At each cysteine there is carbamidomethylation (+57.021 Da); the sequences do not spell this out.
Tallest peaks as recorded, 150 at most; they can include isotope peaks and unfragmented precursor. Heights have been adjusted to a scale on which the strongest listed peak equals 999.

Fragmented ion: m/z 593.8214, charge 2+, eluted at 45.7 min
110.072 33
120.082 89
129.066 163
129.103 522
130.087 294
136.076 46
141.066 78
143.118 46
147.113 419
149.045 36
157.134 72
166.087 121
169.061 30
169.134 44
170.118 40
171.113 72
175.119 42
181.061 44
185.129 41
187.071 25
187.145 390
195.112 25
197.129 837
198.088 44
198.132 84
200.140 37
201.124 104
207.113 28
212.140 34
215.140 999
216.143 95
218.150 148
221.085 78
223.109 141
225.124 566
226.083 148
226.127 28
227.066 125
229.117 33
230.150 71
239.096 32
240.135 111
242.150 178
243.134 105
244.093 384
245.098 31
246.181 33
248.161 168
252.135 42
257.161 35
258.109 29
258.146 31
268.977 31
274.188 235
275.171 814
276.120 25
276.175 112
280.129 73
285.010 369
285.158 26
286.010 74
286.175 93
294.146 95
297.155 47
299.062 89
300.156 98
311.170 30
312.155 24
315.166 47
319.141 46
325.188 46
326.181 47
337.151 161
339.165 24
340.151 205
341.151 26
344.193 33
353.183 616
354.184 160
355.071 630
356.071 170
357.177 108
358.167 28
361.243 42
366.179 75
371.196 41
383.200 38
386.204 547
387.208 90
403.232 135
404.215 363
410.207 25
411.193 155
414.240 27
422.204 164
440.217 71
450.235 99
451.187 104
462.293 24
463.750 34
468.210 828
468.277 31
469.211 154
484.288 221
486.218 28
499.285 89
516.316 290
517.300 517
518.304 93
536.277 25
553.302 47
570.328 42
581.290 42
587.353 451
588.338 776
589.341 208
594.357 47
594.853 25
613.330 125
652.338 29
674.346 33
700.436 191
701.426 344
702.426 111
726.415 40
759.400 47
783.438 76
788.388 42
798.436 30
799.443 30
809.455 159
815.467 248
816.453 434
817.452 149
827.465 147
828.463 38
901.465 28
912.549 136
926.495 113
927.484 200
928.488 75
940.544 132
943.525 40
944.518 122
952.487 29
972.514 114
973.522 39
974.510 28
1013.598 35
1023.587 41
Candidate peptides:
- ELQDLALQ[Deamidated]GAK	99%
Modifications: deamidation on Q8
Formula: C51H87N13O19
Share of listed intensity explained: 55%
Residues whose order the peaks leave open: E1-L2
Annotation: y1 147.113 | y2 218.150 | y3 275.171 | y4 404.215 | y5 517.300 | y6 588.338 | y7 701.426 | y8 816.453 | y9 944.518 | b2 243.134 | b3 371.196 | b4 486.218 | b7 783.438 | y1-H2O 129.103 | y1-NH3 130.087 | y2-H2O 200.140 | y2-NH3 201.124 | y3-H2O 257.161 | y3-NH3 258.146 | y4-H2O 386.204 | y8-H2O 798.436 | y9-H2O 926.495 | y9-NH3 927.484 | y9-H2O 2+ 463.750 | b2-H2O 225.124 | b3-H2O 353.183 | b4-H2O 468.210 | b5-H2O 581.290 | b6-H2O 652.338 | a2 215.140 | int(GA) 129.066 | int(LA-CO) 157.134 | int(LA) 185.129 | int(Q[Deamidated]G) 187.071 | int(DL) 229.117 | int(LQ) 242.150 | int(QD) 244.093 | int(Q[Deamidated]GA) 258.109 | int(DLA) 300.156 | int(LQD) 357.177 | a2 M+1 216.143 | b2-H2O M+1 226.127 | int(QD) M+1 245.098 | y3 M+1 276.175 | b3-H2O M+1 354.184 | y4-H2O M+1 387.208 | b4-H2O M+1 469.211 | y5 M+1 518.304 | y6 M+1 589.341 | y7 M+1 702.426 | y8-H2O M+1 799.443 | y8 M+1 817.452 | y9-NH3 M+1 928.488

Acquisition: The sample material stems from Homo sapiens. Digested with trypsin. Spectra were acquired by HCD fragmentation.